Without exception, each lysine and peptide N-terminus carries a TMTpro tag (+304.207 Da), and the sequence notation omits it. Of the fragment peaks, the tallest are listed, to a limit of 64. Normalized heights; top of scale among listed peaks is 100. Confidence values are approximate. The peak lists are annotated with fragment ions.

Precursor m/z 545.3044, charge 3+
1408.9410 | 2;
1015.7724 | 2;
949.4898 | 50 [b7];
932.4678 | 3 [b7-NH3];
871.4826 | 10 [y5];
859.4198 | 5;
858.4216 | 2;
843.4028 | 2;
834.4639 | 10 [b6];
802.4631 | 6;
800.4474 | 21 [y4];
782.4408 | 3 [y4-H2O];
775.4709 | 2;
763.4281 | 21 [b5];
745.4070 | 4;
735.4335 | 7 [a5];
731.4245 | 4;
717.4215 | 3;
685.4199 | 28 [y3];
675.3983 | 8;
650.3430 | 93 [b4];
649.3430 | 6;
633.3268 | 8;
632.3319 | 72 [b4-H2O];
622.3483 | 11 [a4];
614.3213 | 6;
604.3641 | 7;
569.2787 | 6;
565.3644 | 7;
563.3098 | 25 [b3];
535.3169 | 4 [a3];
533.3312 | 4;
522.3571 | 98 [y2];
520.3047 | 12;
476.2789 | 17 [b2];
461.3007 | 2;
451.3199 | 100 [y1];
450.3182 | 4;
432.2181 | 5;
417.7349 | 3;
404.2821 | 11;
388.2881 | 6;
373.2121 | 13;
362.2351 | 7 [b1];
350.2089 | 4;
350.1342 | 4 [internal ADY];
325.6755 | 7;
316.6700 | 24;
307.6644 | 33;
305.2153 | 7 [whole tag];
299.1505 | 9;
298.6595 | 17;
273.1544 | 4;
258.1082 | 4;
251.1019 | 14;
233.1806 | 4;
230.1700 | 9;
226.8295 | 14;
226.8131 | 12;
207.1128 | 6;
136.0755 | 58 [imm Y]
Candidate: GNSSLADYAK [99%]
Elemental formula: C59[13C]14H118N14[15N]4O23
Matched intensity: 69%
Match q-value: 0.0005
Neutral mass: 1632.891 Da
Stretches of unproven order: none

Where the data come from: Digestion of the proteins employed trypsin. The instrument was Orbitrap Fusion Lumos.